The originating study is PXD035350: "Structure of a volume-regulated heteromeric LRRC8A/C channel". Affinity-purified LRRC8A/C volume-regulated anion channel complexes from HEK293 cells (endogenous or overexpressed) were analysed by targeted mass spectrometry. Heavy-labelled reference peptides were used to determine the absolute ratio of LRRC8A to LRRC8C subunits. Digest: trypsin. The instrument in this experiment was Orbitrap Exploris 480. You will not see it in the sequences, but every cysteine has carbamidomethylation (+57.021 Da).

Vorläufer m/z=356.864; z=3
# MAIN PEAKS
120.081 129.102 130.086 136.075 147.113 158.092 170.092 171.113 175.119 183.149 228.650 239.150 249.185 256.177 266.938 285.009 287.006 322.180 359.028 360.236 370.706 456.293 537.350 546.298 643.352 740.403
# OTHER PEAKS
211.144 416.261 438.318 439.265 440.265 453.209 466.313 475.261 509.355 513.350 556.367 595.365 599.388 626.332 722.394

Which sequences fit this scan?
1) LGGTPPADGKR (confidence 99%)

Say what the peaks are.
175.119 = y1, 643.352 = y6, 370.706 = y7++, 322.180 = y6++, 360.236 = y3, 740.403 = y7, 158.092 = y1-NH3, 171.113 = b2, 546.298 = y5, 475.261 = y4, 722.394 = y7-H2O

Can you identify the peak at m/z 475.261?
m/z 475.261 represents y4, namely the last 4 residues (DGKR), charge 1+.

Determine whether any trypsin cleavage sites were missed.
The sequence shows 1: after K10.